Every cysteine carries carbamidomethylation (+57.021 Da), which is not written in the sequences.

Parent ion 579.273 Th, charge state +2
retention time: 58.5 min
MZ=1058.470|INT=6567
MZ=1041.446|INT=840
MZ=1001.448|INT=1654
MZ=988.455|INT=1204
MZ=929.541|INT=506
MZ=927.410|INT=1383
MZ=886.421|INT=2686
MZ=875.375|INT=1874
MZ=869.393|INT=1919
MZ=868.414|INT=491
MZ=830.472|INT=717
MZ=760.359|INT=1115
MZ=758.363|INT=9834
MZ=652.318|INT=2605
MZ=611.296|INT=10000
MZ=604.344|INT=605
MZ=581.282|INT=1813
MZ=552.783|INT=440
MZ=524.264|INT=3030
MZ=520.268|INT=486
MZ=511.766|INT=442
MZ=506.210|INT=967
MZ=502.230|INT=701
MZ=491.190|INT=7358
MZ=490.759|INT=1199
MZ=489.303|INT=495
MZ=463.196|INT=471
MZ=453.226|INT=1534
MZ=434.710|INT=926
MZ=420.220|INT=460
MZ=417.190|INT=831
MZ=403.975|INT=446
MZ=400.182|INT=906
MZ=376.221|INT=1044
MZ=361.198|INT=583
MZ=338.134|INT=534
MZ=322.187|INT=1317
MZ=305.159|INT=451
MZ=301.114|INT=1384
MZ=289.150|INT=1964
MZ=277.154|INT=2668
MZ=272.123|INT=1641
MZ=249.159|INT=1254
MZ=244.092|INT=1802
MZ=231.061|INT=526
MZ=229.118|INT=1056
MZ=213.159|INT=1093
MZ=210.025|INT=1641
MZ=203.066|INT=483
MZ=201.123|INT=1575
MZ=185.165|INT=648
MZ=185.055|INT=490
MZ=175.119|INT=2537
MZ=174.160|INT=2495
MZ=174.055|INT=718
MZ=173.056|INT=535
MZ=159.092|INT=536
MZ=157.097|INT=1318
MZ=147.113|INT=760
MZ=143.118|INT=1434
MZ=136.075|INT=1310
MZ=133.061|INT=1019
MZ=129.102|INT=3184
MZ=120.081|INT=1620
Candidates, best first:
1. VGDQFSAMFR | 99%
Molecular formula: C51H76N14O15S
Share of listed intensity explained: 53%
Bonds covered: 9 of 9
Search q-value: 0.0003
Neutral mass: 1156.531 Da
Residues the ladder does not order: none
Marked peaks: {"y5": 611.296, "y6": 758.363, "y9": 1058.470, "a2": 129.102, "y4": 524.264, "y7": 886.421, "y1": 175.119, "y7-NH3": 869.393, "internal DQ": 244.092, "y8": 1001.448, "b3": 272.123, "immonium F": 120.081, "y3": 453.226, "internal GDQ": 301.114, "b2": 157.097, "y2": 322.187, "y7-H2O²⁺": 434.710, "b4": 400.182, "y9-NH3": 1041.446, "internal GD": 173.056, "y7-H2O": 868.414, "y2-NH3": 305.159}

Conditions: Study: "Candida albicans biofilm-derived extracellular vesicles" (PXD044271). Source organism: Candida albicans. Proteomic identification of proteins carried by extracellular vesicles isolated from 48-h biofilms of Candida albicans, used to study the vesicles' roles in caspofungin tolerance, biofilm detachment and proteolytic activity. The deposited run covers vesicles from strain SC5314. Experimental condition: strain: SC5314; material: biofilm-derived extracellular vesicles; medium: RPMI 1640 with HEPES; time: 48 h biofilm growth. The proteins were cleaved with trypsin. Acquisition instrument: Q Exactive HF.